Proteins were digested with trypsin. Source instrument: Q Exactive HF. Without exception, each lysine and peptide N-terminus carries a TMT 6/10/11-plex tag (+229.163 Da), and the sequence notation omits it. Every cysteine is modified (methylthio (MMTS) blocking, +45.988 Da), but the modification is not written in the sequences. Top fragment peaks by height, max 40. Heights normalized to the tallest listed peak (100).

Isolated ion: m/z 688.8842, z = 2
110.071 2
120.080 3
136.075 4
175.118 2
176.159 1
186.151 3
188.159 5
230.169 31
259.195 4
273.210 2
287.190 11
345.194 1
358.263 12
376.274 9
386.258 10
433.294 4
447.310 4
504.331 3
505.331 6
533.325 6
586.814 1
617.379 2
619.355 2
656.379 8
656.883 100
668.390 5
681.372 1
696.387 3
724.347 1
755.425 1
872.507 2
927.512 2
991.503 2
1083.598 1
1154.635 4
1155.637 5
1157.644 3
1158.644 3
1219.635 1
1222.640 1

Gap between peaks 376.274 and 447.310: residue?
They sit 71.036 apart, and that matches alanine (A) (residue mass 71.037).

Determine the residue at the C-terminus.
K, lysine.

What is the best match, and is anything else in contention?
GVFYSM(ox)AK
Conf.: 99%

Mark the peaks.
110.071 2 none
120.080 3 Imm-F
136.075 4 Imm-Y
175.118 2 none
176.159 1 none
186.151 3 none
188.159 5 none
230.169 31 tag ion
259.195 4 a1
273.210 2 none
287.190 11 b1
345.194 1 none
358.263 12 a2
376.274 9 y1
386.258 10 b2
433.294 4 none
447.310 4 y2
504.331 3 none
505.331 6 a3
533.325 6 b3
586.814 1 none
617.379 2 y4-64
619.355 2 none
656.379 8 none
656.883 100 parent-64(2+)
668.390 5 a4
681.372 1 y4
696.387 3 b4
724.347 1 none
755.425 1 none
872.507 2 none
927.512 2 y6-64
991.503 2 y6
1083.598 1 none
1154.635 4 none
1155.637 5 none
1157.644 3 none
1158.644 3 none
1219.635 1 none
1222.640 1 none

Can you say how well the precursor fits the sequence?
The calculated m/z comes out at 688.8861, for an error of -2.7 ppm.

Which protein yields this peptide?
Multidrug resistance-associated protein 1 (Abcc1, Q8CG09, Rattus norvegicus), residues 1520 to 1527; it is shared, with other genes numbering 2.

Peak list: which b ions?
b1, b2, b3 and b4.